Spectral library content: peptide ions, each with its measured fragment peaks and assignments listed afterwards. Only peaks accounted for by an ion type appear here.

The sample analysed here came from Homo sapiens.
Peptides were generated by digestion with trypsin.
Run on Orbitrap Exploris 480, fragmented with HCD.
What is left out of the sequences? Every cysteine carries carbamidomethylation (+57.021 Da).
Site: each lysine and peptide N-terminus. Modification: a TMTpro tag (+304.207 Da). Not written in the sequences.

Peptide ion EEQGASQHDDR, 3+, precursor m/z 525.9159
* 110.0713 60 imm(H)
* 112.0871 15 imm(R-17)
* 158.0927 13 y1-17
* 175.1189 86 y1
* 216.0983 7 internal SQ
* 225.0987 10 internal HD-28
* 253.0936 17 internal HD
* 271.6200 25 y4^2+
* 273.1199 7 y2-17
* 290.1460 100 y2
* 305.2157 11 intact tag
* 327.1354 10 y5-17^2+
* 405.1731 26 y3
* 406.2627 14 a1
* 434.2566 69 b1
* 535.3055 14 a2
* 542.2317 52 y4
* 545.2886 9 b2-18
* 563.2988 61 b2
* 653.2631 14 y5-17
* 670.2922 14 y5
* 691.3578 19 b3
* 731.3547 12 b4-17
* 748.3804 43 b4
* 757.3226 35 y6
* 791.4228 10 a5
* 819.4194 16 b5
* 828.3605 13 y7
* 885.3820 24 y8
Confidence in the match: confident, 99%